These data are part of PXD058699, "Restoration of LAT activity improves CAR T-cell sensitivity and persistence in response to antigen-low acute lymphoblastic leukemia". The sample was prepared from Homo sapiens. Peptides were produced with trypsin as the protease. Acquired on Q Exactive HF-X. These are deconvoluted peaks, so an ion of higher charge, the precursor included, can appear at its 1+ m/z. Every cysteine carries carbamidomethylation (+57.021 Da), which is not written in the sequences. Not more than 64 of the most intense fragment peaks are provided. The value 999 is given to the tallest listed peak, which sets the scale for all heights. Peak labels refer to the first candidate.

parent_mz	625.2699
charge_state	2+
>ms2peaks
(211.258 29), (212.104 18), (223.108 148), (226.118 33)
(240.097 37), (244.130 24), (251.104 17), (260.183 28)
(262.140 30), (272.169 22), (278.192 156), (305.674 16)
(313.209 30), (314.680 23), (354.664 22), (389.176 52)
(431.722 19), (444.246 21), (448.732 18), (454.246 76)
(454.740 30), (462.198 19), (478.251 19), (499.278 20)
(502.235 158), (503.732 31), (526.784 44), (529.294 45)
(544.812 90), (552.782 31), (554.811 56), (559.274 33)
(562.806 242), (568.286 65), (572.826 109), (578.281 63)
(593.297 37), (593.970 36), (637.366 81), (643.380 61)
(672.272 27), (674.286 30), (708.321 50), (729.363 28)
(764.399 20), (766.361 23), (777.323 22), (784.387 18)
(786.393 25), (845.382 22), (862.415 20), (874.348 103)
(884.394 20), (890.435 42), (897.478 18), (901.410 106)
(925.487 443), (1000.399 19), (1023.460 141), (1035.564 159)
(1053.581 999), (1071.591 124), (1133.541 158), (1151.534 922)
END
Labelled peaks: 262.140 is y2 | 313.209 is b2 | 593.297 is b4 | 708.321 is b5 | 354.664 is b5 2+ | 244.130 is y2-H2O | 444.246 is y4-H3PO4 | 559.274 is y5-H3PO4 | 462.198 is b3-H2O | 305.674 is b5-H3PO4 2+ | 389.176 is b6-H3PO4 2+ | 890.435 is b7-H3PO4
Peptide candidates:
1. RRS(ph)LDS(ph)IDK, 45%
2. RRS(ph)LDS(ph)LDK, 45%